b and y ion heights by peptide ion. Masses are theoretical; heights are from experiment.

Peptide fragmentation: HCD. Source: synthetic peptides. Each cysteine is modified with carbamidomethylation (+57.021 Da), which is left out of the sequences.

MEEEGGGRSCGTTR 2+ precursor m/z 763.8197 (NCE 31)
peak_mz:175.119, rel:22, id:y1
peak_mz:261.090, rel:22, id:b2
peak_mz:276.167, rel:8, id:y2
peak_mz:390.133, rel:16, id:b3
peak_mz:434.236, rel:9, id:y4
peak_mz:504.736, rel:98, id:y10^2
peak_mz:569.257, rel:56, id:y11^2
peak_mz:633.778, rel:100, id:y12^2
peak_mz:681.298, rel:20, id:y6
peak_mz:846.341, rel:13, id:b8
peak_mz:1352.521, rel:15, id:b13

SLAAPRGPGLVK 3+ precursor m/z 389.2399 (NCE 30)
peak_mz:147.113, rel:47, id:y1
peak_mz:201.123, rel:25, id:b2
peak_mz:246.181, rel:16, id:y2
peak_mz:272.160, rel:5, id:b3
peak_mz:412.261, rel:38, id:y8^2
peak_mz:447.780, rel:19, id:y9^2
peak_mz:483.298, rel:100, id:y10^2
peak_mz:539.840, rel:5, id:y11^2
peak_mz:823.515, rel:16, id:y8
peak_mz:894.552, rel:2, id:y9

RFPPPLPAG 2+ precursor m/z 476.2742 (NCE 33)
peak_mz:147.076, rel:13, id:y2
peak_mz:244.129, rel:100, id:y3
peak_mz:249.645, rel:15, id:b4^2
peak_mz:298.171, rel:5, id:b5^2
peak_mz:304.177, rel:28, id:b2
peak_mz:357.213, rel:3, id:y4
peak_mz:401.230, rel:10, id:b3
peak_mz:498.282, rel:2, id:b4
peak_mz:551.319, rel:2, id:y6
peak_mz:595.335, rel:9, id:b5
peak_mz:708.419, rel:76, id:b6

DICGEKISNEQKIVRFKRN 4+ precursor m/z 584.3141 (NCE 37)
peak_mz:133.061, rel:72, id:y1
peak_mz:229.118, rel:28, id:b2
peak_mz:289.162, rel:5, id:y2
peak_mz:410.251, rel:9, id:y6^2
peak_mz:466.793, rel:7, id:y7^2
peak_mz:530.841, rel:9, id:y8^2
peak_mz:587.348, rel:16, id:y14^3
peak_mz:594.870, rel:23, id:y9^2
peak_mz:649.369, rel:32, id:y16^3
peak_mz:659.391, rel:21, id:y10^2
peak_mz:702.713, rel:99, id:y17^3
peak_mz:716.413, rel:23, id:y11^2
peak_mz:759.929, rel:100, id:y12^2
peak_mz:816.471, rel:74, id:y13^2
peak_mz:880.518, rel:26, id:y14^2